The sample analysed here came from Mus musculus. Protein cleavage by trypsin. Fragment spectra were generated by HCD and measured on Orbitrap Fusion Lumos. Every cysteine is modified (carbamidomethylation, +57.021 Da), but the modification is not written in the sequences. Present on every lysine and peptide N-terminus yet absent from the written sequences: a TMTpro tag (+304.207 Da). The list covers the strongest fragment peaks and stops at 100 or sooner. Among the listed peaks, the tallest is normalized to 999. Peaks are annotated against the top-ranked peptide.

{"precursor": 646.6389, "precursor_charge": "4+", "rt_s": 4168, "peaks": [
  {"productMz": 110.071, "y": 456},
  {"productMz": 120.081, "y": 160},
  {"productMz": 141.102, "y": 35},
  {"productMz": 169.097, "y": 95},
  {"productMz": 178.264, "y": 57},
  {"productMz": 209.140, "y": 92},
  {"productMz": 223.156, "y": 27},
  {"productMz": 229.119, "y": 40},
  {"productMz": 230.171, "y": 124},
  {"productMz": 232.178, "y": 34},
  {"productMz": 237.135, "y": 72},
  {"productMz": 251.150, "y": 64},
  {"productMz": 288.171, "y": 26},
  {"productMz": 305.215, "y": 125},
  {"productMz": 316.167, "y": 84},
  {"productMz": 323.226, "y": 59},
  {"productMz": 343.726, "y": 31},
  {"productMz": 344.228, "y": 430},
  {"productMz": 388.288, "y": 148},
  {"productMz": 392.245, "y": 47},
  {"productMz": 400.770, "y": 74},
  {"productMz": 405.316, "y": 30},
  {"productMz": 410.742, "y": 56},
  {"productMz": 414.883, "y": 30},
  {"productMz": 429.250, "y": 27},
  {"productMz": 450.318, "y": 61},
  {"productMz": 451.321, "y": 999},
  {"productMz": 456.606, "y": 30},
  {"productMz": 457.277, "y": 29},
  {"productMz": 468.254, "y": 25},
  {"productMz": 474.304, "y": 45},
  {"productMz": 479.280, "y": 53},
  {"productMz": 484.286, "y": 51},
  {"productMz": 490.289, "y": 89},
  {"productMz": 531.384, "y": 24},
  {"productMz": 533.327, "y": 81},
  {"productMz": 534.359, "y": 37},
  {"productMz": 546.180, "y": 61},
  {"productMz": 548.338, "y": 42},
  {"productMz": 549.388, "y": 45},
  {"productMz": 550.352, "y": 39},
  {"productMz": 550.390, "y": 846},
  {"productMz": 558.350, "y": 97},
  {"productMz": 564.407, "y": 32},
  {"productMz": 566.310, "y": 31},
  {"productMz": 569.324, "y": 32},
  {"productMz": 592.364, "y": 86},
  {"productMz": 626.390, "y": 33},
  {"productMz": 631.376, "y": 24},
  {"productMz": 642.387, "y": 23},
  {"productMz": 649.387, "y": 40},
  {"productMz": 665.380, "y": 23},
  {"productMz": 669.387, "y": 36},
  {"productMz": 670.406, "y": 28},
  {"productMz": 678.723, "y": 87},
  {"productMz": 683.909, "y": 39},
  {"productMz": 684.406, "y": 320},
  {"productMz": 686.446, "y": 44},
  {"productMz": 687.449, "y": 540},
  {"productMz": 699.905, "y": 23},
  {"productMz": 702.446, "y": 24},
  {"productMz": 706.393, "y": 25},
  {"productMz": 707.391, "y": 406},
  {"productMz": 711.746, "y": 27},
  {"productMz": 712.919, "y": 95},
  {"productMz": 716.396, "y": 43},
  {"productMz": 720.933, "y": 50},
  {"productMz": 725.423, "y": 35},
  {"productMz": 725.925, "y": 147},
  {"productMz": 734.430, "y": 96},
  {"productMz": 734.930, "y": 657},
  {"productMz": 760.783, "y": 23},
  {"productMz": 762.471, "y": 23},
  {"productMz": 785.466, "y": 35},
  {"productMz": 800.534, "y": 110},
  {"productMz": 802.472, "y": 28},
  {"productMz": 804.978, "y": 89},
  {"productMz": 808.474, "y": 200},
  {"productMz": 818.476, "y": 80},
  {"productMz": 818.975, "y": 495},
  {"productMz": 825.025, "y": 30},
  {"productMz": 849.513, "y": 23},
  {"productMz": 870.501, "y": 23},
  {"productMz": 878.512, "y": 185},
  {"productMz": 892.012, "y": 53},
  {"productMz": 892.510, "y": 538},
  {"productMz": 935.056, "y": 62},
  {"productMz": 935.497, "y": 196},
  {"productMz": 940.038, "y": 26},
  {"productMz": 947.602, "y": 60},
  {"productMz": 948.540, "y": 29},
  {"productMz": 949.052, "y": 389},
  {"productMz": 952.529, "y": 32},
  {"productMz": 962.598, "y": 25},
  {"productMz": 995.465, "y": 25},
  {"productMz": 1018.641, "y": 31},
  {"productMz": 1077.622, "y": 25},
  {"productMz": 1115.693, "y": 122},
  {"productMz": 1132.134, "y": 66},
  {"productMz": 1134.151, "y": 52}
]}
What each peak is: y1 (451.321), y2 (550.390), y3 (687.449), y3 2+ (344.228), y4 (800.534), y4 2+ (400.770), y5 (947.602), y5 2+ (474.304), y6 (1018.641), y7 (1115.693), y7 2+ (558.350), y9 2+ (825.025), y9 3+ (550.352), y11 3+ (626.390), b1 (392.245), b2 (479.280), b3 (592.364), b4 (707.391), b6 (935.497), b7 2+ (684.406), b8 2+ (734.930), b10 2+ (818.975), b11 2+ (892.510), b12 2+ (949.052), b13 3+ (678.723), b14 3+ (711.746), b5-H2O (802.472), b8-H2O 2+ (725.925), b12-H2O 2+ (940.038), parent-NH3 4+ (642.387), internal-PA-CO (141.102), internal-PA (169.097), internal-HV-CO (209.140), internal-LH-CO (223.156), internal-LD (229.119), internal-HV (237.135), internal-LH (251.150), internal-PAF (316.167), internal-PAFL (429.250), internal-KT (534.359), internal-DK (548.338), internal-PAFLH (566.310), internal-DKT-H2O (631.376), internal-DKT (649.387), internal-PAFLHV (665.380), internal-KTPA (702.446), internal-LDKT (762.471), Imm-H (110.071), Imm-F (120.081), tag ion (305.215)
Assignment: SSLDLDKTPAFLHVK
Confidence in the match: firm, 99%
PTMs: only the fixed ones | Elemental formula: C100[13C]21H198N22[15N]6O32 | Precursor mass error: +0.4 ppm | Intensity explained: 76% | From protein: Nebulette (Nebl, Q0II04)